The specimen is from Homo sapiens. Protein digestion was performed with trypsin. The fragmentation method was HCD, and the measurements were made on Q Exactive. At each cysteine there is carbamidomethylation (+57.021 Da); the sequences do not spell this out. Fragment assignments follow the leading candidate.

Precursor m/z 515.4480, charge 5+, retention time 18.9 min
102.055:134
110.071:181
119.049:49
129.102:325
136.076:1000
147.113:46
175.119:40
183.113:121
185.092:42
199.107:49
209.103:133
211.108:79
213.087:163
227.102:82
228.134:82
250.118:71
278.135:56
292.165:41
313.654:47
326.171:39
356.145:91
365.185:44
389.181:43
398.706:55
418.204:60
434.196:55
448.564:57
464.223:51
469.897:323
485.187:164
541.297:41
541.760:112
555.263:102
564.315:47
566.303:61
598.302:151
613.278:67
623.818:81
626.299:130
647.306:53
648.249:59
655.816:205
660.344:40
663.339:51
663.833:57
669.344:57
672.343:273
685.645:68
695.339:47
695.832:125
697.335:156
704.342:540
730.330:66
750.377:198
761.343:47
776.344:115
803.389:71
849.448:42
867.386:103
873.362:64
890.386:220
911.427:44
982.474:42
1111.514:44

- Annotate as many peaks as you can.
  [(147.113, "y1"), (365.185, "y3"), (730.330, "y6"), (867.386, "y7"), (434.196, "y7^2"), (541.760, "y9^2"), (598.302, "y10^2"), (655.816, "y11^2"), (704.342, "y12^2"), (469.897, "y12^3"), (685.645, "y17^3"), (228.134, "b2"), (129.102, "y1-18"), (803.389, "y7-64"), (566.303, "y10-64^2"), (623.818, "y11-64^2"), (647.306, "y11-17^2"), (672.343, "y12-64^2"), (695.339, "y12-18^2"), (695.832, "y12-17^2"), (211.108, "b2-17"), (185.092, "internal-PD-28"), (199.107, "internal-PE-28"), (213.087, "internal-PD"), (227.102, "internal-PE"), (292.165, "internal-YK"), (326.171, "internal-PDL"), (356.145, "internal-PEE"), (485.187, "internal-PEEE"), (541.297, "internal-PDLSK"), (648.249, "internal-PEEEY"), (102.055, "Imm-E"), (110.071, "Imm-H"), (136.076, "Imm-Y")]

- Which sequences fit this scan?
  LNYKPEEEYPDLSKHNNHM(ox)AK
How sure: 0.99
Likely also present: HALLEADVAAHQDR, 3+, precursor 515.93. Ions: y1 175.119, b2 209.103, y3 418.204, y4 555.263, b5 564.315, y5 626.299, y6 697.335, b7 750.377, b8 849.448, y8 911.427, y9 982.474, y10 1111.514